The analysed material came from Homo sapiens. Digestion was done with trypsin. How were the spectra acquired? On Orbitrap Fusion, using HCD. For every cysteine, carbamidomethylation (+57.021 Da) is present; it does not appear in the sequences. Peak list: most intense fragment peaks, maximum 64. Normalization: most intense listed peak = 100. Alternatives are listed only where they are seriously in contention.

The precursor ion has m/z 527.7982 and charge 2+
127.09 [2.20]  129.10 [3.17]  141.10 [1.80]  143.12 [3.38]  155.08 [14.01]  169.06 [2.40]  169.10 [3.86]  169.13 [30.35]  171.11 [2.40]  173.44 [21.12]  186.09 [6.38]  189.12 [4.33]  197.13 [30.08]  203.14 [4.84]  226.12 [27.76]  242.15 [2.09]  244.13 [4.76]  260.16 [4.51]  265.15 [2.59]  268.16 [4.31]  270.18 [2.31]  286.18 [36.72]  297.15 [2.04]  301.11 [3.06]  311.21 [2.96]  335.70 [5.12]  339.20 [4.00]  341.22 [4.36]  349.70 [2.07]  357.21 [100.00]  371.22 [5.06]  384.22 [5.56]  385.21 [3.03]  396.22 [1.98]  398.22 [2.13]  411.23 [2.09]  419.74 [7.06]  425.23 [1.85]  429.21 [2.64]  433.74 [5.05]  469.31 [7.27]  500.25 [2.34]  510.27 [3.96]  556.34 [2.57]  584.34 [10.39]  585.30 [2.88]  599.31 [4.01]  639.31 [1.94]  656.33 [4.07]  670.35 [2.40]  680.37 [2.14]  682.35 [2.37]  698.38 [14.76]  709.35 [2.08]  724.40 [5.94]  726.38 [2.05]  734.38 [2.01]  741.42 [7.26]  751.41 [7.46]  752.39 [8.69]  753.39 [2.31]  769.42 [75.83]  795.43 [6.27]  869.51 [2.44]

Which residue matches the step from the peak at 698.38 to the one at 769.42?
The distance between the peaks is 71.04, which fits the residue mass of alanine (A), 71.04.

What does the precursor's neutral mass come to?
Mass (neutral) 1053.582 Da, computed as (m/z − 1.00728) × 2.

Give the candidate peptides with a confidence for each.
- ANN(deam)KVGLAPVA [99%]

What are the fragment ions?
y4 at 357.21, b8 at 769.42, y3 at 286.18, int(PV-CO) at 169.13, int(PV) at 197.13, b7 at 698.38, b8-NH3 at 752.39, b8-H2O at 751.41, a8 at 741.42, b2 at 186.09, b9++ at 433.74, int(N(deam)K) at 244.13, int(VGLA) at 341.22, y2 at 189.12, y3-H2O at 268.16, y4-H2O at 339.20, b5-H2O at 510.27, int(AP) at 169.10, b3 at 301.11, b8++ at 385.21, b6 at 585.30, b4 at 429.21, y9 at 869.51, b2-NH3 at 169.06, y2-H2O at 171.11, int(VGL) at 270.18, b7-H2O at 680.37, int(GLA) at 242.15, b7++ at 349.70, b9-NH3++ at 425.23, int(AP-CO) at 141.10

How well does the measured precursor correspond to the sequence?
A theoretical m/z of 527.7982 puts the error at 0.0 ppm.